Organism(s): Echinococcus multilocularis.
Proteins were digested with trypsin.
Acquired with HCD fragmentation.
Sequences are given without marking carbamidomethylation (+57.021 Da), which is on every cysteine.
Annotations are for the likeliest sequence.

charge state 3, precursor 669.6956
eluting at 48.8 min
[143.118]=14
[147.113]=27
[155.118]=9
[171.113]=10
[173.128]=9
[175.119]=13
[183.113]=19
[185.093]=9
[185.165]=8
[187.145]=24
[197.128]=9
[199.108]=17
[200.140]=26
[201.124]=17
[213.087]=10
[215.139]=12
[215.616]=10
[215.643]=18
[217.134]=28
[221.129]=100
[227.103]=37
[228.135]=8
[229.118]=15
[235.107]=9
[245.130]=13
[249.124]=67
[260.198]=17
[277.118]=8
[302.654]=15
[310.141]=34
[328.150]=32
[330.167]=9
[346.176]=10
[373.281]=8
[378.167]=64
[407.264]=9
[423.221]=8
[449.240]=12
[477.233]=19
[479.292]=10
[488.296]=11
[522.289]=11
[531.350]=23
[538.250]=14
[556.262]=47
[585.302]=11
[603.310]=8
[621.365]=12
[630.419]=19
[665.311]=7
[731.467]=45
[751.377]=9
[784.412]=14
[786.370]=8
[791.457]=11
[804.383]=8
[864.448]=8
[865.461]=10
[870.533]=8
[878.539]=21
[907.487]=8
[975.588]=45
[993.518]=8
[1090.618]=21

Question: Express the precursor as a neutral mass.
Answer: Take the m/z, subtract 1.00728, multiply what remains by 3, and you get 2006.065 Da.

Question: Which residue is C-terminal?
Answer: It is lysine (K).

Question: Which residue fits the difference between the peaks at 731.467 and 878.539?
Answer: The residue matching the gap of 147.072 is phenylalanine (F), residue mass 147.068.

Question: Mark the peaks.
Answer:
147.113 y1 +K
260.198 y2 +L
373.281 y3 +I
187.145 y3++
531.350 y5 +SA
630.419 y6 +V
731.467 y7 +T
878.539 y8 +F
975.588 y9 +P
488.296 y9++
1090.618 y10 +D
249.124 b2 +TF
378.167 b3 +E
477.233 b4 +V
804.383 b7 +PET
479.292 y9-H2O++
786.370 b7-H2O
221.129 a2
449.240 a4
173.128 int. TV-CO
183.113 int. TV-H2O
185.093 int. DP-CO
197.128 int. VP
199.108 int. PE-CO
201.124 int. TV
213.087 int. DP
215.139 int. TI
217.134 int. PF-CO
227.103 int. PE
229.118 int. EV
245.130 int. PF
277.118 int. FE
310.141 int. PET-H2O
328.150 int. PET
330.167 int. TID
346.176 int. PFT
556.262 int. PETID

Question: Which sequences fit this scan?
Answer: TFEVPETIDPFTVSAILK
Probability correct: 0.99

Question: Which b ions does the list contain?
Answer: b2, b3, b4 and b7.

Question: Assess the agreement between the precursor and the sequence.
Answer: Referenced to the computed m/z of 669.6943, the error is +1.9 ppm.

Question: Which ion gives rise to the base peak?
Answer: m/z 221.129 is labelled a2, which refers to the first 2 residues (TF), charge 1+, minus CO.

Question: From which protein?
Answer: Major egg antigen p40 (EmuJ_000236400, A0A087W1D6), residues 451 to 468.